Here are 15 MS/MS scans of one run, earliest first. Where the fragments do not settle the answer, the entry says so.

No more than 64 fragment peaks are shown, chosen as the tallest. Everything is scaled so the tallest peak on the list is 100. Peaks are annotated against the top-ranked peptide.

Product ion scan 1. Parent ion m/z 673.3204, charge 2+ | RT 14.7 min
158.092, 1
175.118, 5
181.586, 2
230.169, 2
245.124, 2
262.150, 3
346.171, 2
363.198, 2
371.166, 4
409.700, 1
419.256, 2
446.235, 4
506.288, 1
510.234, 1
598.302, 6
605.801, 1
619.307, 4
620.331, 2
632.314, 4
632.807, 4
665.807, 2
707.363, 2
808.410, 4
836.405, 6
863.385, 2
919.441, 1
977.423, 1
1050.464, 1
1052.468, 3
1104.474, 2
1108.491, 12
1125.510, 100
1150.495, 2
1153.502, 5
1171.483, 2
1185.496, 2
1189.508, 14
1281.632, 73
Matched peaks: y1 at 175.118; y2 at 262.150; y3 at 363.198; y4 at 510.234; b1 at 419.256; b2 at 506.288; b3 at 620.331; b4 at 707.363; b5 at 836.405; y1-NH3 at 158.092; y2-NH3 at 245.124; y3-NH3 at 346.171; y4-CH4SO at 446.235; y8-CH4SO at 863.385; b6-CH4SO at 919.441; b8-H2O at 1153.502; a5 at 808.410
Candidate: [+304.2071]-NSNSEM[+15.9949]TSR (fairly confident)
PTMs: a TMTpro tag on the N-terminus and oxidation on M6
Formula: C45[13C]7H89N15[15N]2O22S

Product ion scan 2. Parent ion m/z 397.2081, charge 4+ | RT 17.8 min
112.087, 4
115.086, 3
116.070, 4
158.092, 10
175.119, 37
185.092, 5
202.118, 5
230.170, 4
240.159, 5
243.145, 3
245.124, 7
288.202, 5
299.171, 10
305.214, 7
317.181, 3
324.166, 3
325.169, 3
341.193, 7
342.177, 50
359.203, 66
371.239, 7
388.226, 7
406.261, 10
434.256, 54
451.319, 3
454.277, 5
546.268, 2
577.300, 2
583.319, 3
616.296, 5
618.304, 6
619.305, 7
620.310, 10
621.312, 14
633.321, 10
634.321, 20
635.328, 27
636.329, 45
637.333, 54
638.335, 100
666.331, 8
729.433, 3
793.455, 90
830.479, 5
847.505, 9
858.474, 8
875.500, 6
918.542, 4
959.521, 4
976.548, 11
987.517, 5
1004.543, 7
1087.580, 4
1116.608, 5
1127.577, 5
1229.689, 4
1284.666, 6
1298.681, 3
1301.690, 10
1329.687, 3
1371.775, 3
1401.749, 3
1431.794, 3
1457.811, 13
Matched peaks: y1 at 175.119; y2 at 288.202; b4 at 875.500; b5 at 1004.543; y1-NH3 at 158.092; y3-CH4SO at 371.239; b3-NH3 at 729.433; b4-NH3 at 858.474; b5-NH3 at 987.517; b6-CH4SO at 1087.580; a4 at 847.505; a5 at 976.548; Imm-R-NH3 at 112.087; tag ion at 305.214
Candidate: [+304.2071]-RREEEM[+15.9949]M[+15.9949]IR (fairly confident)
PTMs: a TMTpro tag on the N-terminus, oxidation on M6 and oxidation on M7
Formula: C57[13C]7H113N19[15N]2O21S2

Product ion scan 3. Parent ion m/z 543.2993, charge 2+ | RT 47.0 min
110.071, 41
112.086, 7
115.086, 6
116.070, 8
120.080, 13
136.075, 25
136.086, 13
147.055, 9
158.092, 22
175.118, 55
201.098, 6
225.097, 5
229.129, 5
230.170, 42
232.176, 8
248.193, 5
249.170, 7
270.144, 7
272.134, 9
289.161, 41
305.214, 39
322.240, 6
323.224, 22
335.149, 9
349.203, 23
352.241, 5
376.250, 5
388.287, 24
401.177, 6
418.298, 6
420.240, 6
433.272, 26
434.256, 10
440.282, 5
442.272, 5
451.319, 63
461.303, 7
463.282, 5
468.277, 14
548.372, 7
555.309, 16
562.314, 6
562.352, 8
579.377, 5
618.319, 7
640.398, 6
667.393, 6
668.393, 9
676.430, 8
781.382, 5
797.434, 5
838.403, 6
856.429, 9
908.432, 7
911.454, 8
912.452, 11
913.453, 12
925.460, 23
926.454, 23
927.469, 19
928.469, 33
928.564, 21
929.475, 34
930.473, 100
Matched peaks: y1 at 175.118; y3 at 289.161; y6 at 618.319; b1 at 468.277; b2 at 555.309; b3 at 668.393; b4 at 797.434; y1-NH3 at 158.092; y3-NH3 at 272.134; y4-NH3 at 401.177; a1 at 440.282; a3 at 640.398; Imm-R-NH3 at 112.086; Imm-Y at 136.075; tag ion at 305.214
Candidate: [+304.2071]-YSLEGGR (fairly confident)
PTMs: a TMTpro tag on the N-terminus
Formula: C41[13C]7H77N11[15N]2O15

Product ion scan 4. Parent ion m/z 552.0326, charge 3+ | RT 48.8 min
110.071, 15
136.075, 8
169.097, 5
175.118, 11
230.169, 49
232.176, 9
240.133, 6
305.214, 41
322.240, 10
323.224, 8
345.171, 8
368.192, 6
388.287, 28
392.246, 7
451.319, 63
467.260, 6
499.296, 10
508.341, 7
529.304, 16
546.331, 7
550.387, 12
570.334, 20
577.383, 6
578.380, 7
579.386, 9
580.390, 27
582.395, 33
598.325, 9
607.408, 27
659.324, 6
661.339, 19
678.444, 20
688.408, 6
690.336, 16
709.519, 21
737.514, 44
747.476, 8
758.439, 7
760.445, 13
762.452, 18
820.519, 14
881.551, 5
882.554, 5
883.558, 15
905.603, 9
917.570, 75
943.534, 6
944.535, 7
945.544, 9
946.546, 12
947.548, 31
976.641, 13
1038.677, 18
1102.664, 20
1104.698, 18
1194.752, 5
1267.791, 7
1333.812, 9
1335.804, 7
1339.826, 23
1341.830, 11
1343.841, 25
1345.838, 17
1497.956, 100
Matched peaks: y1 at 451.319; y2 at 550.387; y3 at 607.408; y4 at 678.444; y6 at 820.519; y7 at 917.570; b1 at 737.514; b3 at 905.603; b4 at 976.641; b6 at 1104.698; a1 at 709.519; internal PAA at 240.133; internal PAAAG at 368.192; internal PAAAGV at 467.260; tag ion at 305.214
Candidate: [+304.2071]-K[+304.2071]PAAAGVK[+304.2071] (confident)
PTMs: a TMTpro tag on the N-terminus, a TMTpro tag on K1 and a TMTpro tag on K8
Formula: C57[13C]21H135N13[15N]6O18

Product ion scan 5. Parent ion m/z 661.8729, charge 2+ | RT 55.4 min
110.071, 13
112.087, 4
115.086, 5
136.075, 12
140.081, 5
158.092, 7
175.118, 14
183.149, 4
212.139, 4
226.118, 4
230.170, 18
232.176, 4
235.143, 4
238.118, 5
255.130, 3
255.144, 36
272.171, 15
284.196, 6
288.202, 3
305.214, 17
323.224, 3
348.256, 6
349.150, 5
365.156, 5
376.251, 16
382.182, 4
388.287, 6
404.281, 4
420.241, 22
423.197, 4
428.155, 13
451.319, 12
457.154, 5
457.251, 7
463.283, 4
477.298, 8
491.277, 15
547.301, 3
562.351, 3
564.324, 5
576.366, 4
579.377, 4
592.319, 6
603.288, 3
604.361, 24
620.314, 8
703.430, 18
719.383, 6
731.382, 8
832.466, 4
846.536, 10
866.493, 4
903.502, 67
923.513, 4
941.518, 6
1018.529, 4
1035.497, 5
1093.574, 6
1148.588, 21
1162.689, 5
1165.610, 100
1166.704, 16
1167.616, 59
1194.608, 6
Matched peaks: y1 at 175.118; y2 at 272.171; y4 at 457.251; y5 at 620.314; y6 at 719.383; y7 at 832.466; y8 at 903.502; b1 at 420.241; b2 at 491.277; b3 at 604.361; b4 at 703.430; b5 at 866.493; b6 at 923.513; y1-NH3 at 158.092; y2-NH3 at 255.144; y5-NH3 at 603.288; a2 at 463.283; a3 at 576.366; internal AIV at 284.196; internal YGQ at 349.150; Imm-R-NH3 at 112.087; Imm-Y at 136.075; tag ion at 305.214
Candidate: [+304.2071]-DAIVYGQPR (confident)
PTMs: a TMTpro tag on the N-terminus
Formula: C53[13C]7H96N14[15N]2O17

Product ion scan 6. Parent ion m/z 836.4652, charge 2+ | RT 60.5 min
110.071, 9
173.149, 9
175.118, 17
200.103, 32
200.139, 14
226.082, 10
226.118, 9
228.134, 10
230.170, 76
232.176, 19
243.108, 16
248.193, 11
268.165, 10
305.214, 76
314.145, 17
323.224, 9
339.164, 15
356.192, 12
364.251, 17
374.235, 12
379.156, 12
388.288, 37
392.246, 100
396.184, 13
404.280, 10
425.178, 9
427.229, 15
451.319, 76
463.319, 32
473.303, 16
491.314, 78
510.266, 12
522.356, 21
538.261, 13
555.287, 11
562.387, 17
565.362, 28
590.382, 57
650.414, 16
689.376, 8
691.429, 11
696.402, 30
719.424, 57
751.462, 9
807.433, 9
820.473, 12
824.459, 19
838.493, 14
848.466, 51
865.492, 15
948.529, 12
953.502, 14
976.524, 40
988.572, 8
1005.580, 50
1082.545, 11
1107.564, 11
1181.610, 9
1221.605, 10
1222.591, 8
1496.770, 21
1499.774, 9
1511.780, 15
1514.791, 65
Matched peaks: y1 at 451.319; y2 at 565.362; y3 at 696.402; y4 at 824.459; y5 at 953.502; y6 at 1082.545; y7 at 1181.610; b1 at 392.246; b2 at 491.314; b3 at 590.382; b4 at 719.424; b5 at 848.466; b6 at 976.524; b7 at 1107.564; b8 at 1221.605; y4-NH3 at 807.433; b2-H2O at 473.303; a1 at 364.251; a2 at 463.319; a3 at 562.387; a4 at 691.429; a5 at 820.473; a6 at 948.529; tag ion at 305.214
Candidate: [+304.2071]-SVVEEQMNK[+304.2071] (confident)
PTMs: a TMTpro tag on the N-terminus and a TMTpro tag on K9
Formula: C59[13C]14H124N14[15N]4O23S

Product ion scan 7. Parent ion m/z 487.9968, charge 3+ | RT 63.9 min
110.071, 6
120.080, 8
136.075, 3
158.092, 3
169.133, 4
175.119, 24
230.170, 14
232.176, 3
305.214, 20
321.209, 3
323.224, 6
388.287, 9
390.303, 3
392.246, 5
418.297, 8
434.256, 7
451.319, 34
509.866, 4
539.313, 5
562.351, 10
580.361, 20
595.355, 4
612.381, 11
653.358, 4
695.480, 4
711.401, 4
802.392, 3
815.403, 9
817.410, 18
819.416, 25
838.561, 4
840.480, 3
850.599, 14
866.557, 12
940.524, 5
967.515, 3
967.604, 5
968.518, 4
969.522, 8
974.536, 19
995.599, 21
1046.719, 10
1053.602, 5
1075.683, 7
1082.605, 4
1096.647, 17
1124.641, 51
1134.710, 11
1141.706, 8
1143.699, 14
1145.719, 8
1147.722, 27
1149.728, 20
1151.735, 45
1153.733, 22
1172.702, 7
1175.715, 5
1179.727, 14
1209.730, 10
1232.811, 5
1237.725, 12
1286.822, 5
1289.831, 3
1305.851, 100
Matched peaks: y1 at 175.119; y5 at 612.381; b1 at 418.297; b2 at 850.599; b4 at 1046.719; y1-NH3 at 158.092; y5-NH3 at 595.355; a1 at 390.303; tag ion at 305.214
Candidate: [+304.2071]-LK[+304.2071]PVLQR (leaning); else [+304.2071]-LK[+304.2071]PQVIR (doubtful)
More than one peptide fits the precursor and some of the fragments.

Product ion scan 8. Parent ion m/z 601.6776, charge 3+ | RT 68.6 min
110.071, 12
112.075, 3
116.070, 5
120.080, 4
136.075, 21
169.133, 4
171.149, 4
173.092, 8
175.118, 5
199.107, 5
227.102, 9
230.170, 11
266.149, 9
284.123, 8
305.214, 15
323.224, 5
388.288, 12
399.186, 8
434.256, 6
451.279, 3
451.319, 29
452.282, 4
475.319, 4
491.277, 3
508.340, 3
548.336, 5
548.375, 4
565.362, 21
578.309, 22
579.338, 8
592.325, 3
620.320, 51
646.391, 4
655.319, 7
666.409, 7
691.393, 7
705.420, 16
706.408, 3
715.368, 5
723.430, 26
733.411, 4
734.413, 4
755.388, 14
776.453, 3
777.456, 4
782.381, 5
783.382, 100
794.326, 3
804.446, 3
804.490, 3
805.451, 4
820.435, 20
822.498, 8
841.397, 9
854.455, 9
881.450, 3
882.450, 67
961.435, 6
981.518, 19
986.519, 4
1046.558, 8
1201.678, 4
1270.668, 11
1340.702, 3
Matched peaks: y1 at 451.319; y2 at 565.362; y3 at 666.409; y4 at 723.430; y5 at 822.498; b1 at 434.256; b2 at 491.277; b3 at 620.320; b4 at 783.382; b5 at 882.450; b6 at 981.518; y2-NH3 at 548.336; y4-H2O at 705.420; y4-NH3 at 706.408; y5-H2O at 804.490; y6-H2O 2+ at 452.282; a3 at 592.325; a4 at 755.388; a5 at 854.455; Imm-Y at 136.075; tag ion at 305.214
Candidate: [+304.2071]-EGEYVVVGTNK[+304.2071] (confident)
PTMs: a TMTpro tag on the N-terminus and a TMTpro tag on K11
Formula: C68[13C]14H133N15[15N]4O25
Probably mixed in: [+304.2071]-SADHMDWPYGYR/3 at m/z 601.28, with y1 at 175.118; b3 at 578.309; y5 at 655.319; b4 at 715.368; y6 at 841.397; b6 at 961.435

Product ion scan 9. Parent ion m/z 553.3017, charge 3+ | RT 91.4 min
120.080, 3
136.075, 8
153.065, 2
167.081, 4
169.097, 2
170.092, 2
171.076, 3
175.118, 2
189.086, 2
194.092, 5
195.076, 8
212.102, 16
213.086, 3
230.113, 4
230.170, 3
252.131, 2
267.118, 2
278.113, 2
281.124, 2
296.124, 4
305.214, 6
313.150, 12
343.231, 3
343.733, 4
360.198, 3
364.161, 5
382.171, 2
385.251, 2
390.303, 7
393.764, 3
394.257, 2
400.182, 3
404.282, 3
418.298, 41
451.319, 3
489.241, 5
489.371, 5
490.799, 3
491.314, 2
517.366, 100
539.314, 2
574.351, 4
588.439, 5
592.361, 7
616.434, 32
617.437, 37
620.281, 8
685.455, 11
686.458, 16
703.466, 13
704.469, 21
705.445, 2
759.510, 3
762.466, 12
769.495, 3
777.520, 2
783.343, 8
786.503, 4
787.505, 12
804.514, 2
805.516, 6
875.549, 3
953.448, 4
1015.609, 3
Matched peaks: y1 at 175.118; y3 at 360.198; y4 at 489.241; y5 at 620.281; y6 at 783.343; y8 at 953.448; b1 at 404.282; b2 at 491.314; b3 at 592.361; b4 at 705.445; b5 at 762.466; b6 at 875.549; b3-H2O at 574.351; Imm-Y at 136.075; tag ion at 305.214
Candidate: [+304.2071]-VSTLGLYMEANR (fairly confident)
PTMs: a TMTpro tag on the N-terminus
Formula: C66[13C]7H121N17[15N]2O22S

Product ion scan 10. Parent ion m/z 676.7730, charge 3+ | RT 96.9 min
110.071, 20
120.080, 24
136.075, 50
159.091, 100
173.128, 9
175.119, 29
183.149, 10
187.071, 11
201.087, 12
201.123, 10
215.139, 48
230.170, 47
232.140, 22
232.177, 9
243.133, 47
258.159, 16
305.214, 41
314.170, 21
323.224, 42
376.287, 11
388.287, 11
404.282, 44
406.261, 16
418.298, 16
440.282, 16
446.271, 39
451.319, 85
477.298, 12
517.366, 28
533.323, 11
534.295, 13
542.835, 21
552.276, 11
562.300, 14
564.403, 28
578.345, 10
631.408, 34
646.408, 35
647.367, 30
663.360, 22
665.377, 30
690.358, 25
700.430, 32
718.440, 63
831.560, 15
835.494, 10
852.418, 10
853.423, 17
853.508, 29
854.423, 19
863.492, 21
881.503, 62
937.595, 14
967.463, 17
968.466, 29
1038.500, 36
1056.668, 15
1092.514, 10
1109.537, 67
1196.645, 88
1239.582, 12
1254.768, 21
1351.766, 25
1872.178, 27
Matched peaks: y1 at 451.319; y2 at 564.403; y5 at 831.560; b3 at 937.595; b4 2+ at 542.835; b6 at 1254.768; Imm-F at 120.080; tag ion at 305.214
Candidate: [+304.2071]-K[+304.2071]EAFLGPILK[+304.2071] (fairly confident)
PTMs: a TMTpro tag on the N-terminus, a TMTpro tag on K1 and a TMTpro tag on K10
Formula: C78[13C]21H165N15[15N]6O22

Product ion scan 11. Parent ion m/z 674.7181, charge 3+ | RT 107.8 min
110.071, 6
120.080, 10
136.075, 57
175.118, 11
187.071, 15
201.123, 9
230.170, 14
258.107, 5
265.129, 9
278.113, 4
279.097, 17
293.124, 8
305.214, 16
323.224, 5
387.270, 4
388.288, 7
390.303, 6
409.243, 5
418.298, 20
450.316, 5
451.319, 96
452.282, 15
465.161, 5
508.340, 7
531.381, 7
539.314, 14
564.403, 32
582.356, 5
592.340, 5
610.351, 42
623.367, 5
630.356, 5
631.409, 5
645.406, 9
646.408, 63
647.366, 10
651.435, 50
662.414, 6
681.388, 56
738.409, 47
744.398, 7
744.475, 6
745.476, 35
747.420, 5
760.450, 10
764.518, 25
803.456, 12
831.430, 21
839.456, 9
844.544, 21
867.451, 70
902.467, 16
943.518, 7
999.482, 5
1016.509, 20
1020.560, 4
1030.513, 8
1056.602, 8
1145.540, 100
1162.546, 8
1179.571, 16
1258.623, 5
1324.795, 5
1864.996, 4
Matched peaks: y1 at 451.319; y2 at 564.403; y3 at 651.435; y4 at 764.518; b1 at 452.282; b2 at 539.314; b3 at 610.351; b4 at 681.388; b5 at 738.409; b6 at 867.451; b7 at 1030.513; b8 at 1145.540; b9 at 1258.623; b3-H2O at 592.340; a3 at 582.356; a6 at 839.456; internal GE at 187.071; internal LS at 201.123; internal AGE at 258.107; internal YD at 279.097; internal GEYD at 465.161; Imm-F at 120.080; Imm-Y at 136.075; tag ion at 305.214
Candidate: [+304.2071]-FSAAGEYDILSIK[+304.2071] (confident)
PTMs: a TMTpro tag on the N-terminus and a TMTpro tag on K13
Formula: C81[13C]14H150N16[15N]4O27

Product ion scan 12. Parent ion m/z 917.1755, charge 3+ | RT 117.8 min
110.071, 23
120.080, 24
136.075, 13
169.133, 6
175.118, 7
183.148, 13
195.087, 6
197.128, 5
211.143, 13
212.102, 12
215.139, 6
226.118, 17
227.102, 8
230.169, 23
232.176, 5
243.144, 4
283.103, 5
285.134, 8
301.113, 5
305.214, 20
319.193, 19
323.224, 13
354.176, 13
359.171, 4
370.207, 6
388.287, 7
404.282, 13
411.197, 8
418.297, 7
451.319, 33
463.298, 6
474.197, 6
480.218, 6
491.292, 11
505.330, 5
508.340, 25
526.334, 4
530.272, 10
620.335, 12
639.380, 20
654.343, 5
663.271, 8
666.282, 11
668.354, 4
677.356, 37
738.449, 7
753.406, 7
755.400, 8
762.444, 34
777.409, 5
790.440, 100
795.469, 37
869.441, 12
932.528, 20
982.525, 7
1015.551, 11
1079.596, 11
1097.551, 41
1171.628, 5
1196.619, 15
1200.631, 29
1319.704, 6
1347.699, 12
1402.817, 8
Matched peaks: y1 at 451.319; y2 at 508.340; y3 at 639.380; y4 at 738.449; y5 at 795.469; y6 at 932.528; y7 at 1079.596; y10 at 1402.817; b1 at 491.292; b2 at 620.335; b3 at 677.356; b4 at 790.440; b6 at 1015.551; b8 at 1200.631; b9 at 1347.699; a1 at 463.298; a4 at 762.444; a9 at 1319.704; internal LP-CO at 183.148; internal HG at 195.087; internal LP at 211.143; internal PQ at 226.118; internal FH at 285.134; internal PQQ at 354.176; internal PQQG at 411.197; Imm-H at 110.071; Imm-F at 120.080; tag ion at 305.214
Candidate: [+304.2071]-WEGLPQQGFPIIFHGVMGK[+304.2071] (confident)
PTMs: a TMTpro tag on the N-terminus and a TMTpro tag on K19
Formula: C118[13C]14H199N27[15N]4O30S

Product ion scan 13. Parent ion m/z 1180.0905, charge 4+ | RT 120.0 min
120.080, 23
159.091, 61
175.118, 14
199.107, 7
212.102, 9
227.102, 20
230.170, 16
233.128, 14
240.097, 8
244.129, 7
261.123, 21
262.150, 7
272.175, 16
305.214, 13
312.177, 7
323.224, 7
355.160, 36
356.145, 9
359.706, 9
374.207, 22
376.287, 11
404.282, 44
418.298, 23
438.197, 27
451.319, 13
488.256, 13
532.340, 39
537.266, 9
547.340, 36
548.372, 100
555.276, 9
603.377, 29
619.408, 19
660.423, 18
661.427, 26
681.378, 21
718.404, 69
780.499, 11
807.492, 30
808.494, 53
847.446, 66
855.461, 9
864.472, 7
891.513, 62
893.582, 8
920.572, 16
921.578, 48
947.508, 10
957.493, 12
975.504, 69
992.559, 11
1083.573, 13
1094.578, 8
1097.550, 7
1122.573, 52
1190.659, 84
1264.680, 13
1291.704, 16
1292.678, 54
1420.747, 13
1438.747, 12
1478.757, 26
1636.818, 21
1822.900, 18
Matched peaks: y1 at 175.118; y2 at 312.177; y6 at 681.378; y8 at 891.513; y9 at 992.559; y11 at 1190.659; y12 at 1291.704; y13 at 1420.747; y15 at 1636.818; y16 at 1822.900; b1 at 404.282; b2 at 532.340; b3 at 603.377; b4 at 718.404; b5 at 847.446; b6 at 975.504; b7 at 1122.573; b9 at 1292.678; b10 at 1478.757; b6-H2O at 957.493; a1 at 376.287; a6 at 947.508; a7 at 1094.578; a9 at 1264.680; internal TP at 199.107; internal PE at 227.102; internal PY-CO at 233.128; internal PY at 261.123; internal PEQ at 355.160; internal PYL at 374.207; internal PEQTV at 555.276; Imm-F at 120.080; Imm-W at 159.091; tag ion at 305.214
Candidate: [+304.2071]-VQADEQFGIWLDSSSPEQTVPYLWSEETPTTPIGQAIHR (confident)
PTMs: a TMTpro tag on the N-terminus
Formula: C206[13C]7H319N51[15N]2O68

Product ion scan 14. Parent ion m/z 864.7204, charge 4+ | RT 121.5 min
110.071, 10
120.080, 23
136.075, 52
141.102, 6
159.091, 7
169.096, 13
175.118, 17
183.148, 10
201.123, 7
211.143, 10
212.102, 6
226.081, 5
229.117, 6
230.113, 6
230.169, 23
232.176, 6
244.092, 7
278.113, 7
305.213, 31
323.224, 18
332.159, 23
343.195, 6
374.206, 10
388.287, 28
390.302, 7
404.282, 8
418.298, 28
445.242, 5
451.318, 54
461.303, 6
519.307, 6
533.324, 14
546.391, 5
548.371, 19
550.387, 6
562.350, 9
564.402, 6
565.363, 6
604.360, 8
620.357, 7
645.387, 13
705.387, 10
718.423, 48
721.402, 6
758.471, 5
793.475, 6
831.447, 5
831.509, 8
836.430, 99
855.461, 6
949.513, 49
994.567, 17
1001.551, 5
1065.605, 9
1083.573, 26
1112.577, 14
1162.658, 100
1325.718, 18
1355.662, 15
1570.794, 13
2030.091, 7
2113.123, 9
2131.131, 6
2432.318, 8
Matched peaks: y1 at 175.118; y6 at 718.423; y7 at 831.509; y8 at 994.567; y9 at 1065.605; y10 at 1162.658; y11 at 1325.718; b1 at 418.298; b2 at 533.324; b3 at 620.357; b4 at 721.402; b5 at 836.430; b6 at 949.513; b7 at 1112.577; b9 at 1355.662; b12 at 2030.091; b13 at 2131.131; b13-H2O at 2113.123; a1 at 390.302; internal PA-CO at 141.102; internal PA at 169.096; internal LP-CO at 183.148; internal DI-CO at 201.123; internal LP at 211.143; internal NE-H2O at 226.081; internal DI at 229.117; internal NE at 244.092; internal YN at 278.113; internal YPA at 332.159; internal YLP at 374.206; internal PAYL at 445.242; internal LK[+304.2071] at 546.391; internal K[+304.2071]E at 562.350; Imm-Y at 136.075; tag ion at 305.213
Candidate: [+304.2071]-LDSTDIYNELK[+304.2071]ETYPAYLPLYVAR (confident)
PTMs: a TMTpro tag on the N-terminus and a TMTpro tag on K11
Formula: C148[13C]14H249N31[15N]4O47

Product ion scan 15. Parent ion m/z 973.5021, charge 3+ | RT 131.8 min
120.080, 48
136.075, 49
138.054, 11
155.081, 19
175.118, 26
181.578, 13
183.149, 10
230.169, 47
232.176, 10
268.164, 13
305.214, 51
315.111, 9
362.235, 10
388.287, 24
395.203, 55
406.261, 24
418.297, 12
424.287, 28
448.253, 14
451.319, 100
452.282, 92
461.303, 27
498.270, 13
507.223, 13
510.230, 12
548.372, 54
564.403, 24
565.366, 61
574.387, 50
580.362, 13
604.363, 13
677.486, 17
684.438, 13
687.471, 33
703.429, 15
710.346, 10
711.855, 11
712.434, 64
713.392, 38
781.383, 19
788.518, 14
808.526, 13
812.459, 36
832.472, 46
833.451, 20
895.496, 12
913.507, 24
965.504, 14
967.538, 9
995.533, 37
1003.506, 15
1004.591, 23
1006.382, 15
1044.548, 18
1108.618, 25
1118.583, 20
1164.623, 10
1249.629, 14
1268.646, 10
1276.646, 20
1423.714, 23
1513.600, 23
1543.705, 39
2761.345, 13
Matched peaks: y1 at 175.118; y3 at 395.203; b1 at 362.235; b2 at 461.303; b3 at 574.387; b4 at 687.471; b5 at 788.518; b7 at 1004.591; b8 at 1164.623; y7-CH4SO at 833.451; y10-CH4SO at 1118.583; y12-CH4SO at 1276.646; y13-CH4SO at 1423.714; internal PGI at 268.164; internal C[+57.0215]PG at 315.111; Imm-F at 120.080; Imm-Y at 136.075; tag ion at 305.214
Candidate: [+304.2071]-GVILTSEC[+57.0215]PGIFSAGLDLLEM[+15.9949]YGR (fairly confident)
PTMs: a TMTpro tag on the N-terminus, carbamidomethylation on C8 and oxidation on M21
Formula: C123[13C]7H209N29[15N]2O40S2
Probably mixed in: [+304.2071]-TPTVEYIC[+57.0215]TQQNILFMLLK[+304.2071]/3 at m/z 974.21, with y1 at 451.319; y2 at 564.403; b3 at 604.363; y3 at 677.486; b4 at 703.429; y4 at 808.526; b5 at 832.472; b6 at 995.533; b7 at 1108.618; b8 at 1268.646

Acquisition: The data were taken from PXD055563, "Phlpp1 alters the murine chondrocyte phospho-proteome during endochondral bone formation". The sample under study is from Mus musculus. Proteins were proteolysed with trypsin. Measured on Orbitrap Fusion Lumos.